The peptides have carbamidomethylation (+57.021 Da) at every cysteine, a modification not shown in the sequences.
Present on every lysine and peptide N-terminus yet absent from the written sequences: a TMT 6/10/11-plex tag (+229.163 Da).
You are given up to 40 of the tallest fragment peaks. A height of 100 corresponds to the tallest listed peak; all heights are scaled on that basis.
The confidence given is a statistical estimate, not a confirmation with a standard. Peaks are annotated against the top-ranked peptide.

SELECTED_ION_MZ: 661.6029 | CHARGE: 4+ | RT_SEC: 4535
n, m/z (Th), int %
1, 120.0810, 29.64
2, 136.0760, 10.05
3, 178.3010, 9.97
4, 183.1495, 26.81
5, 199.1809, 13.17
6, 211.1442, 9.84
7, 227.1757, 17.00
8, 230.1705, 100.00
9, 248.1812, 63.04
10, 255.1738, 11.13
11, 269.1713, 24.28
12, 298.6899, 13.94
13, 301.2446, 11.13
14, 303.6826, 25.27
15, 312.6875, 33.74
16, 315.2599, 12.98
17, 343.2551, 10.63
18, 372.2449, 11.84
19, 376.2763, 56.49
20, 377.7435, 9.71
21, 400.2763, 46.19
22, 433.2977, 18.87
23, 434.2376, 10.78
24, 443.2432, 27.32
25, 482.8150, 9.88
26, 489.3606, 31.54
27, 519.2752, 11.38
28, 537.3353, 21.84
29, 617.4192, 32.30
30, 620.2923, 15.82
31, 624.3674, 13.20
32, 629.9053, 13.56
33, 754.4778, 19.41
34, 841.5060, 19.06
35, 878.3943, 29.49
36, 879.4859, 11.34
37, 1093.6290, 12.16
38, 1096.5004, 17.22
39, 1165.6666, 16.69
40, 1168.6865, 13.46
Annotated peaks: intact tag at 230.1705; y1 at 376.2763; b2 at 400.2763; b4²⁺ at 312.6875; y3 at 617.4192; y2 at 489.3606; imm(F) at 120.0810; b6²⁺ at 443.2432; internal PI-CO at 183.1495; b4-H2O²⁺ at 303.6826; b3²⁺ at 269.1713; b3 at 537.3353; y4 at 754.4778; y5 at 841.5060; b4 at 624.3674; a1 at 301.2446; b6-H2O²⁺ at 434.2376; internal PI at 211.1442; y4²⁺ at 377.7435
Best match: VAHSFNCTPIEGM[Oxidation]LSHQLK
Probability correct: 99%
Runners-up: none in contention
Modified residues: oxidation on M13; Chemical formula: C110[13C]8H189N29[15N]2O33S2; Monoisotopic mass: 2642.3715 Da; Explained intensity: 61%; Bond coverage: 9 of 18; Protein: Proliferation-associated protein 2G4 (Pa2g4, P50580); Protein's organism: Mus musculus; Residues whose order the peaks leave open: V1-A2, F5-N6, C7-L14

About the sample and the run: Species sampled: Mus musculus. Experimental condition: material: spinal cord, Triton X-100 insoluble fraction; extract: 0.5% Triton X-100 insoluble fraction. The peptides result from digestion with trypsin. What were the spectra measured on? Orbitrap Fusion Lumos.